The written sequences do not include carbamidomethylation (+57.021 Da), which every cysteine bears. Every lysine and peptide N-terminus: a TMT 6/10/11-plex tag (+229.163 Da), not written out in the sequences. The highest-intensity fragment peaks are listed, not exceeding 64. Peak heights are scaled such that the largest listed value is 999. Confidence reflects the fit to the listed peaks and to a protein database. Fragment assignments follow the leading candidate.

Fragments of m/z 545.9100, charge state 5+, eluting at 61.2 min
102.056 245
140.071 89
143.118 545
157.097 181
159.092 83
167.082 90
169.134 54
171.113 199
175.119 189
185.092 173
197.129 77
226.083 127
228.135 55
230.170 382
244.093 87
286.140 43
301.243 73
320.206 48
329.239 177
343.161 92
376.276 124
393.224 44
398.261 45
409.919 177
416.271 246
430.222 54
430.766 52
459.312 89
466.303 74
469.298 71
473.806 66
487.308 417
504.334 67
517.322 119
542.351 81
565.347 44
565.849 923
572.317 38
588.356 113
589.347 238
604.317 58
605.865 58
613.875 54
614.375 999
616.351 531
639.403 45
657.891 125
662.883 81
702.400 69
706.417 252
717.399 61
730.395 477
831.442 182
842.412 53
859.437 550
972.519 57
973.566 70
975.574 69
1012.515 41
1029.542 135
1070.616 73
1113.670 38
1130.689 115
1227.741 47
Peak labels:
* 102.06 = imm(E)
* 143.12 = int(IG-CO)
* 157.10 = int(PS-CO)
* 167.08 = int(PS-H2O)
* 169.13 = int(PV-CO)
* 171.11 = int(IG)
* 175.12 = y(1)
* 185.09 = int(PS)
* 197.13 = int(PV)
* 226.08 = int(EN-H2O)
* 228.14 = int(GIG)
* 230.17 = tag ion
* 244.09 = int(EN)
* 286.14 = int(IGD)
* 301.24 = a(1)
* 329.24 = b(1)
* 343.16 = int(GIGD)
* 393.22 = y(3)
* 398.26 = b(2)-H2O
* 409.92 = y(9) 3+
* 416.27 = b(2)
* 459.31 = a(3)
* 469.30 = b(3)-H2O
* 473.81 = y(6) 2+
* 487.31 = b(3)
* 517.32 = y(7) 2+
* 542.35 = int(PSK)
* 565.85 = y(8) 2+
* 572.32 = y(5)-NH3
* 588.36 = a(4)
* 589.35 = y(5)
* 605.87 = y(9)-NH3 2+
* 614.38 = y(9) 2+
* 616.35 = b(4)
* 639.40 = int(PPSK)
* 657.89 = y(10) 2+
* 702.40 = a(5)
* 706.42 = y(11) 2+
* 730.40 = b(5)
* 831.44 = a(6)
* 842.41 = b(6)-NH3
* 859.44 = b(6)
* 972.52 = b(7)
* 1012.52 = b(8)-NH3
* 1029.54 = b(8)
* 1113.67 = y(8)-NH3
* 1130.69 = y(8)
* 1227.74 = y(9)
Putative IDs:
  VSAENEIGIGDPSPPSKPVFAR: good, 90%
Modified residues: only the fixed ones; Chemical formula: C116[13C]8H199N29[15N]2O37; Calculated mass: 2724.4852 Da; Mass error: +10.4 ppm; Backbone bonds with an ion: 17 of 21; Protein match: Titin (Ttn, A2ASS6); Position in protein: 18875-18896

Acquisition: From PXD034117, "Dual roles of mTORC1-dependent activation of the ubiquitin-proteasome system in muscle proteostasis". The sample was sourced from Mus musculus. Experimental condition: material: skeletal muscle. The proteins underwent trypsin digestion. Source instrument: Q Exactive HF.